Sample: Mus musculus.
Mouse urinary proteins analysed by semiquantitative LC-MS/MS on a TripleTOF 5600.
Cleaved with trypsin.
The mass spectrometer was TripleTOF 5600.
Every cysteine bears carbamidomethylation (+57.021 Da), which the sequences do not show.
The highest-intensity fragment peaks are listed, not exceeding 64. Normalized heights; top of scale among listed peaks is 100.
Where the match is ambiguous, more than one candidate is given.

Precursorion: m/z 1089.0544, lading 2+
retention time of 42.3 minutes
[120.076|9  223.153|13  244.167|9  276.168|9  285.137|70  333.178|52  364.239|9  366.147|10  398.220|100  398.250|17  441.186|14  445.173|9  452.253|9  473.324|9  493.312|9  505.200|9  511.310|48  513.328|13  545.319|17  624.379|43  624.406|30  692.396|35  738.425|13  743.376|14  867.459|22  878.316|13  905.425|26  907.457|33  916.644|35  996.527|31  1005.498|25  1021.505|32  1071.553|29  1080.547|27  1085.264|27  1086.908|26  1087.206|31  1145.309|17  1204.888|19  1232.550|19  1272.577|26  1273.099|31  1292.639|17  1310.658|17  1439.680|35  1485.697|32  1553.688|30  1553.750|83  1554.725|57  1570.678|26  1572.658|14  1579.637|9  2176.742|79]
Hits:
#1 FHIIINEECSEIFLVADK, 99%
Precursor error: +3.1 ppm | Intensity explained: 40% | Source protein: Major urinary protein 20 (Mup20, Q5FW60) | Residues: 75-92 | Precursor neutral mass: 2176.094 Da
Assigned peaks: 398.220: b(3) | 285.137: b(2) | 333.178: y(3) | 511.310: b(4) | 624.379: b(5) | 692.396: y(6) | 1439.680: y(12) | 1485.697: b(12) | 996.527: b(8) | 1553.688: y(13) | 1080.547: precursor-NH3(2+) | 867.459: b(7) | 1292.639: y(11)-H2O | 545.319: y(5) | 738.425: b(6)